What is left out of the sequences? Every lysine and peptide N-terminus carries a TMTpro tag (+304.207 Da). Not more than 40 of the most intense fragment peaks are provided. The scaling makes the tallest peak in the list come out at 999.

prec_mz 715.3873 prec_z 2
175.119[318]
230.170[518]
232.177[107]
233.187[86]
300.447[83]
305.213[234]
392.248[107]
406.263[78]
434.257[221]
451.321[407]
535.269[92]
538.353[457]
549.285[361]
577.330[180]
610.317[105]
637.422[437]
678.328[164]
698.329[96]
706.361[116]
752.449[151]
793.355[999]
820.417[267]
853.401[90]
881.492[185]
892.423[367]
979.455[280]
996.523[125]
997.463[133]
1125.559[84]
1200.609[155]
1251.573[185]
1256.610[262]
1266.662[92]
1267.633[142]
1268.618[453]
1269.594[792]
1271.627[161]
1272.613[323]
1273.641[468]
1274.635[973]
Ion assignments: 451.321 = y1; 538.353 = y2; 637.422 = y3; 752.449 = y4; 881.492 = y5; 996.523 = y6; 434.257 = b1; 549.285 = b2; 678.328 = b3; 793.355 = b4; 892.423 = b5; 979.455 = b6; 406.263 = a1; 305.213 = tag ion
Best candidate: EDEDVSK [almost certain, 99%]
Modified residues: only the fixed ones | Monoisotopic mass: 1428.7593 Da | Bond coverage: 6 of 6 | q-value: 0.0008 | Protein's organism: Homo sapiens | Neutral mass: 1428.760 Da

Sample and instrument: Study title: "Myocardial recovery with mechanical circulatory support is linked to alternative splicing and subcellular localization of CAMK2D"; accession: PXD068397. This one is from Homo sapiens. Proteins were subjected to digestion with trypsin. The measurements were made on Q Exactive HF-X. Fragments with a clear isotope pattern were recalculated as singly charged ions.